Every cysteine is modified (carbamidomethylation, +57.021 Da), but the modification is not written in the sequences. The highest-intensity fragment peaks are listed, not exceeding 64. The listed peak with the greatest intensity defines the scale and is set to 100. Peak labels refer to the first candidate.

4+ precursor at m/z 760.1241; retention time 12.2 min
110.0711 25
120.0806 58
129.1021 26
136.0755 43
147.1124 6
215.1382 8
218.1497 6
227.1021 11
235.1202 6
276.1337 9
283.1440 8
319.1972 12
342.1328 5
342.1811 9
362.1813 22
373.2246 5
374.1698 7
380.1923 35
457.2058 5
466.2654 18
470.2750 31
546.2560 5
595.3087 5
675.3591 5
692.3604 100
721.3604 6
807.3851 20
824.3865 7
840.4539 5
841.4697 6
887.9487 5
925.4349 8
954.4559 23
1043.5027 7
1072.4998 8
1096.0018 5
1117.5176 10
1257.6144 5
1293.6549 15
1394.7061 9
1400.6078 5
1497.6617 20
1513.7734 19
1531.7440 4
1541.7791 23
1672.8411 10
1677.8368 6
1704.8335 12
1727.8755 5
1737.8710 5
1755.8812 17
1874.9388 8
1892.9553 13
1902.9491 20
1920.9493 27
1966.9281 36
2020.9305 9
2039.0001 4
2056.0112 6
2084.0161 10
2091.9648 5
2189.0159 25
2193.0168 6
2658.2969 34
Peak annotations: 147.1124: y1 +K, 218.1497: y2 +A, 319.1972: y3 +T, 466.2654: y4 +F, 595.3087: y5 +E, 692.3604: y6 +P, 807.3851: y7 +D, 954.4559: y8 +F, 1117.5176: y9 +Y, 2020.9305: y17, 2091.9648: y18 +A, 2189.0159: y19 +P, 2658.2969: y23, 380.1923: b3 +EIH, 721.3604: b6 +PPF, 1672.8411: b15, 1920.9493: b17 +TF, 2084.0161: b18 +Y, 129.1021: y1-H2O, 362.1813: b3-H2O, 1755.8812: b16-H2O, 1902.9491: b17-H2O, 215.1382: a2, 1892.9553: a17, 227.1021: PE internal, 235.1202: HP internal, 342.1811: PPF internal, 373.2246: PFK internal, 374.1698: PEF internal, 470.2750: PPFK internal, 546.2560: PEFTA internal, 110.0711: imm H, 120.0806: imm F, 136.0755: imm Y
Peptide call: EIHPPFKPATGRPEDTFYFDPEFTAK
Assignment confidence: almost certain
Modified residues: none | Molecular formula: C143H201N33O41 | Calculated monoisotopic mass: 3036.4658 Da | Precursor mass error: +0.5 ppm | Intensity explained: 71% | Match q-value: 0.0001 | Observed mass: 3036.467 Da

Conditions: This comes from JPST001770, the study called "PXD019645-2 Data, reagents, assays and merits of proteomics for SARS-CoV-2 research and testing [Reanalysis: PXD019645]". The study provides deep-scale proteomes of cell lines used in SARS-CoV-2 research (Calu-3, Caco-2, ACE2-transfected A549 and Vero E6) and follows proteome changes in Vero E6 cells on viral infection. It also builds spectral libraries for DIA and PRM assays of SARS-CoV-2 proteins. The enzyme used for digestion was trypsin. Instrument of acquisition: Orbitrap Fusion Lumos.